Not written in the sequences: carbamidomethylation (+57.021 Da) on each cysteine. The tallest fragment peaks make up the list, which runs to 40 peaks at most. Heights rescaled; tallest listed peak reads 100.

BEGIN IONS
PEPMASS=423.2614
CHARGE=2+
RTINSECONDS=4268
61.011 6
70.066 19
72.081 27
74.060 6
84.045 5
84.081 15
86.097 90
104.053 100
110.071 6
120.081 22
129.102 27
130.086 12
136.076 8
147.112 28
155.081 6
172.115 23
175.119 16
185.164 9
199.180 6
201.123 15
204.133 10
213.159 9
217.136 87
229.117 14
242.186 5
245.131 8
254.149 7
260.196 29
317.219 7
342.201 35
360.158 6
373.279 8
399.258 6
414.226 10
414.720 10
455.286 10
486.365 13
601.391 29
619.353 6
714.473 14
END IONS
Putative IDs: {"MLDLILK": "80%", "MLDILLK": "5%", "MIDILLK": "5%"}
The sequence fits with Ile and with Leu.
Measured neutral mass: 844.508 Da
Marked peaks (top candidate):
imm(K-NH3): 84.08
imm(L/I): 86.10
imm(M): 104.05
y1-H2O: 129.10
y1-NH3: 130.09
y1: 147.11
internal LD-CO: 201.12
a2: 217.14
internal LD: 229.12
y2-H2O: 242.19
b2: 245.13
y2: 260.20
internal LDL: 342.20
b3: 360.16
y3: 373.28
internal LDLI: 455.29
y4: 486.37
y5: 601.39
y6: 714.47

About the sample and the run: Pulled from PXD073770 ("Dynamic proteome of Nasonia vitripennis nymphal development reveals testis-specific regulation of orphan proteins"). Sample source (organism): Nasonia vitripennis. Digestion: trypsin. Acquired on Q Exactive HF.